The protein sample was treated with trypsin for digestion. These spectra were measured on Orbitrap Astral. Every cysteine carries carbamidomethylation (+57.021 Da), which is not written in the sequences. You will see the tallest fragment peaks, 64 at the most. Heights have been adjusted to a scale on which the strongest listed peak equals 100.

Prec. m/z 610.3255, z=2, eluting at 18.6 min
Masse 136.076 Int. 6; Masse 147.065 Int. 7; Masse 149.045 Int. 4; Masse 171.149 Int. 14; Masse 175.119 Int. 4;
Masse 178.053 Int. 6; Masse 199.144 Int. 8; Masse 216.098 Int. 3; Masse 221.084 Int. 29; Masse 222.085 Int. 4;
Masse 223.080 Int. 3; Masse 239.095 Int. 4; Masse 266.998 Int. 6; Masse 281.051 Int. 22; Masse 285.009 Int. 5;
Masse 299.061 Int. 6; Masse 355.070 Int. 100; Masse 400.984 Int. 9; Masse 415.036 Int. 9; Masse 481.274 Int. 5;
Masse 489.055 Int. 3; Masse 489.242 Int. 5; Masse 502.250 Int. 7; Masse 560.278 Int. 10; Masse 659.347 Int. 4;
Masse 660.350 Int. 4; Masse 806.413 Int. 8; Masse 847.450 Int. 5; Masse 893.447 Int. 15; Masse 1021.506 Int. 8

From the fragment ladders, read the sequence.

The precursor sits at m/z 610.3255 with charge 2+, so the neutral mass is 1218.636 Da.

y ions, from the C-terminus, starting at water plus a proton (19.018):
y1 175.119: +156.101 = R
y ion 489.242: +314.123 = a gap that may be Q + W (this step gives no order)
y ion 560.278: +71.036 = A
y ion 659.347: +99.069 = V
y ion 806.413: +147.066 = F
y ion 893.447: +87.034 = S
y ion 1021.506: +128.059 = Q
Intact peptide (MH+) less the final y ion: 198.14 = a gap consistent with V + V

What the steps support is [gap 198.14]QSFVA[gap 314.123]R; they leave the rest open.

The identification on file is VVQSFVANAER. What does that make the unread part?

198.14 Da is VV, whose residues add up to 198.137.
314.123 Da is NAE, whose residues add up to 314.123.
Calculated mass 1218.636 Da; observed 1218.636 Da.

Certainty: 0.99
Ions assigned: a2 171.149, y1 175.119, b2 199.144, y4 489.242, y9-H2O^2 502.250, y5 560.278, y6 659.347, y7 806.413, y8 893.447, y9 1021.506